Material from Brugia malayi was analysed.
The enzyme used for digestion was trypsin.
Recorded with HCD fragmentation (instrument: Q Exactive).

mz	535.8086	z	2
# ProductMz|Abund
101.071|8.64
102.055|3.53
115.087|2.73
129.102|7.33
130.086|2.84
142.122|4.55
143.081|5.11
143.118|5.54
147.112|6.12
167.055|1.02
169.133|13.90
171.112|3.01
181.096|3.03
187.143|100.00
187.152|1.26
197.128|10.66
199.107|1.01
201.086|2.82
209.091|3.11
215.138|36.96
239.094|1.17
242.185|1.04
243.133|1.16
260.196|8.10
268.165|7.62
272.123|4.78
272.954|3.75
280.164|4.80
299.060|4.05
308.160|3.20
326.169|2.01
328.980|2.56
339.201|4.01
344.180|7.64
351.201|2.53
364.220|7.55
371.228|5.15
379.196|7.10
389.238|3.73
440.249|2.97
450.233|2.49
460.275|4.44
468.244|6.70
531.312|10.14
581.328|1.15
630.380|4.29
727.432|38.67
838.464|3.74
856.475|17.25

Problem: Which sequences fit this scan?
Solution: TLEPVAAELK (99%)

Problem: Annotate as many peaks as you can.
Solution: 102.055 Imm-E, 115.087 internal AA-CO, 129.102 y1-H2O, 130.086 y1-NH3, 143.081 internal AA, 143.118 internal VA-CO, 147.112 y1, 171.112 internal VA, 187.143 a2, 197.128 b2-H2O, 201.086 internal AE, 215.138 b2, 242.185 y2-H2O, 243.133 internal LE, 260.196 y2, 268.165 internal PVA, 272.123 internal AAE, 326.169 b3-H2O, 339.201 internal PVAA, 344.180 b3, 364.220 y7²⁺, 371.228 y3-H2O, 389.238 y3, 460.275 y4, 468.244 internal PVAAE, 531.312 y5, 581.328 internal PVAAEL, 630.380 y6, 727.432 y7, 838.464 y8-H2O, 856.475 y8

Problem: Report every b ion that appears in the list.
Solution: b2 and b3.